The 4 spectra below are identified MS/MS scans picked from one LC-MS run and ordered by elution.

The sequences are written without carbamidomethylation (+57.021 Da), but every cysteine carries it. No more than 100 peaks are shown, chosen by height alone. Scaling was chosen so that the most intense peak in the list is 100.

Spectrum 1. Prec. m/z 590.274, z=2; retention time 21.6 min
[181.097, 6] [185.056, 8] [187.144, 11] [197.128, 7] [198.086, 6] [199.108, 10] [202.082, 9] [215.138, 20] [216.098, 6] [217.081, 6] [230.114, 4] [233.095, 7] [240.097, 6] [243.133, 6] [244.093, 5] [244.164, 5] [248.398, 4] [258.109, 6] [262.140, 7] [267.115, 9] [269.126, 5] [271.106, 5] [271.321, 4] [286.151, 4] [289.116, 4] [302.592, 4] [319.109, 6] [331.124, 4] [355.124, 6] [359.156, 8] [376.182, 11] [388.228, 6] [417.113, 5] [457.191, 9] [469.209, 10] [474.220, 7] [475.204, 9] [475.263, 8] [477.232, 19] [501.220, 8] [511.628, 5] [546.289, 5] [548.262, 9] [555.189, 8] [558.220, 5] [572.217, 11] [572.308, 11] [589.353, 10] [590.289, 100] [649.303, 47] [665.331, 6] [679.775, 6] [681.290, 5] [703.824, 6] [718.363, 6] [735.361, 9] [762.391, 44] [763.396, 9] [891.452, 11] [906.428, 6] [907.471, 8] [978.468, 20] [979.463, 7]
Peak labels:
b2-NH3 185.056
b2 202.082
b3-H2O 271.106
b3 289.116
int(NSE) 331.124
y3 388.228
y4 548.262
y5 649.303
y6 762.391
y6 isotope 763.396
y7 891.452
y8 978.468
y8 isotope 979.463
Peptide call: SNSELTCVNR
Assignment confidence: very high
Next best: none in contention

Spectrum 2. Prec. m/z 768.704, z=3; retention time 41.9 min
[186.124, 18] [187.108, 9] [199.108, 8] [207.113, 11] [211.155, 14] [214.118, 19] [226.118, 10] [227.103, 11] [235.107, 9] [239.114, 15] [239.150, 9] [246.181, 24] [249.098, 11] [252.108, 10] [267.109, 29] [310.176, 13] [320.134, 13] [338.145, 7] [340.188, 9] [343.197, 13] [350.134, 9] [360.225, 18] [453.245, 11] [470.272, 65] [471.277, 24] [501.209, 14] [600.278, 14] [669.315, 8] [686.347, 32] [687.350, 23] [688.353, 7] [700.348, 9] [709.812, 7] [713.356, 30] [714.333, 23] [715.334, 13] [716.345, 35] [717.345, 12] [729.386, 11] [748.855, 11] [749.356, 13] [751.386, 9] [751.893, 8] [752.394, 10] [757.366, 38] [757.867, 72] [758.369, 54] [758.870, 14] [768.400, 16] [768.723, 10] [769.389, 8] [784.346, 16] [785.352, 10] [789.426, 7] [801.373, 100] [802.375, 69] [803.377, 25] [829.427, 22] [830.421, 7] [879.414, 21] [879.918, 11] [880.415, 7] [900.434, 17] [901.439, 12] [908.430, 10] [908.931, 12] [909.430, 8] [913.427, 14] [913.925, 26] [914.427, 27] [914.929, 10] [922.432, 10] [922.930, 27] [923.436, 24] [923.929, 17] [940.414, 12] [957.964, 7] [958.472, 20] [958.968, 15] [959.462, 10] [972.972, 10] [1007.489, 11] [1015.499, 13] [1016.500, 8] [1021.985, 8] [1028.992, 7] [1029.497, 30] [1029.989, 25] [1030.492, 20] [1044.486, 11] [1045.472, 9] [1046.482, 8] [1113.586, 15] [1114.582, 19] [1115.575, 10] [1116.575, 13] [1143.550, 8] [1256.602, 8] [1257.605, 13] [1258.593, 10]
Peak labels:
a2 239.114
b2-H2O 249.098
b2 267.109
y2 310.176
b3-H2O 320.134
b3 338.145
b4 501.209
b5 600.278
y6-NH3 757.366
b8 940.414
y9 1113.586
y9 isotope 1114.582
Peptide call: HEAYVNPEHNPELYSTLYK
Assignment confidence: very high
Next best: none in contention

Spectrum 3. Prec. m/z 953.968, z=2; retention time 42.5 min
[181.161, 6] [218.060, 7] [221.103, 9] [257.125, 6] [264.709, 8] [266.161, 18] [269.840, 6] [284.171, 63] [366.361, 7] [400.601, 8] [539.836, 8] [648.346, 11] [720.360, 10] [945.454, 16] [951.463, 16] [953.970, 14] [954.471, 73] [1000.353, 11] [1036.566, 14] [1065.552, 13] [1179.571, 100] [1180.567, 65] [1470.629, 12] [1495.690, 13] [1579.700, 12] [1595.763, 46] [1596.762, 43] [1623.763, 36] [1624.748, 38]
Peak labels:
int(CG) 218.060
int(QQ) 257.125
y2-H2O 266.161
y2 284.171
precursor-NH3++ 945.454
b7 951.463
b9 1179.571
b9 isotope 1180.567
b12 1495.690
Peptide call: RVEYQQFLDVCGQHK
Assignment confidence: high
Next best: none in contention

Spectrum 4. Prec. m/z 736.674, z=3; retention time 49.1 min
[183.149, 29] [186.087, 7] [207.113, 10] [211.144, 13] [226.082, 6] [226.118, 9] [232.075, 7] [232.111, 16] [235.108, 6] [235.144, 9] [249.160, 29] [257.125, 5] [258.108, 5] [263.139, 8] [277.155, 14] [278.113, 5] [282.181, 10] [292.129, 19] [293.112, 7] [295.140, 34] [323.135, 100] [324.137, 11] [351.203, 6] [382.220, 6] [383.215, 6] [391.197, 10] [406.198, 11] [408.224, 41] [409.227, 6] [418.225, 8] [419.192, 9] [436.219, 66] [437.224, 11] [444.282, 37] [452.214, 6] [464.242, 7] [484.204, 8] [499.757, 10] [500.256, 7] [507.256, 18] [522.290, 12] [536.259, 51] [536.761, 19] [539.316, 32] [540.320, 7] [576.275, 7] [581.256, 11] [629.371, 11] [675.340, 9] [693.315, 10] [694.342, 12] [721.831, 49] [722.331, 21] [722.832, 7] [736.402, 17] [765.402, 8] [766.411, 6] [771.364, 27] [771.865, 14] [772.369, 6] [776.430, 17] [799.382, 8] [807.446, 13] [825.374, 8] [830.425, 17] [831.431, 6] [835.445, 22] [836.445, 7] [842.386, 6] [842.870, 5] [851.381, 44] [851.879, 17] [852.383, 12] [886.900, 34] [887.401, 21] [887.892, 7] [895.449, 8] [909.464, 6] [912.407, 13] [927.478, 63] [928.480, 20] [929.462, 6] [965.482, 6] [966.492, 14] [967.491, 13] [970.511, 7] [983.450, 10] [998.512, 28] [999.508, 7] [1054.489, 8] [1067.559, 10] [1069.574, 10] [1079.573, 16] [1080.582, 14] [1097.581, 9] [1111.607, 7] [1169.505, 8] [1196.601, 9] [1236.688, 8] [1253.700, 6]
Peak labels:
int(PL-CO) 183.149
int(GGA) 186.087
int(PL) 211.144
b2 226.082
int(AC) 232.075
int(GGAA) 257.125
int(AAD) 258.108
int(PLA) 282.181
a3 295.140
b3 323.135
b3 isotope 324.137
a4 408.224
a4 isotope 409.227
b4-NH3 419.192
b4 436.219
b4 isotope 437.224
b5 507.256
y4-NH3 522.290
y10++ 536.259
y10++ isotope 536.761
y4 539.316
y4 isotope 540.320
y14++ 693.315
y15++ 721.831
y15++ isotope 722.331
y15++ 2nd isotope 722.832
y16++ 771.364
y16++ isotope 771.865
y16++ 2nd isotope 772.369
y7-NH3 825.374
y17-NH3++ 842.870
y17++ 851.381
y17++ isotope 851.879
y17++ 2nd isotope 852.383
y18++ 886.900
y18++ isotope 887.401
y8-NH3 912.407
y9-NH3 983.450
y10-NH3 1054.489
y11-NH3 1169.505
Peptide call: [-17.0265]-QNPLACVGGAADAASGMDAHRR
Assignment confidence: high
Next best: none in contention

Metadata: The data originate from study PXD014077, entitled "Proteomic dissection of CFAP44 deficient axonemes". The sample analysed here came from Leishmania mexicana MHOM/GT/2001/U1103. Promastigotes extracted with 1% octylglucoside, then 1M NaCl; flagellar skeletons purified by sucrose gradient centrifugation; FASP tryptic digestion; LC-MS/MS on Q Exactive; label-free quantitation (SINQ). Conditions of this sample: strain: MHOM/GT/2001/U1103 Cas9 T7; material: flagellar skeletons (axonemes) of promastigotes; genotype: parental (Cas9 T7); extract: detergent- and salt-insoluble flagellar skeleton fraction. The digest was prepared with trypsin. Fragment spectra were generated by HCD and measured on Q Exactive.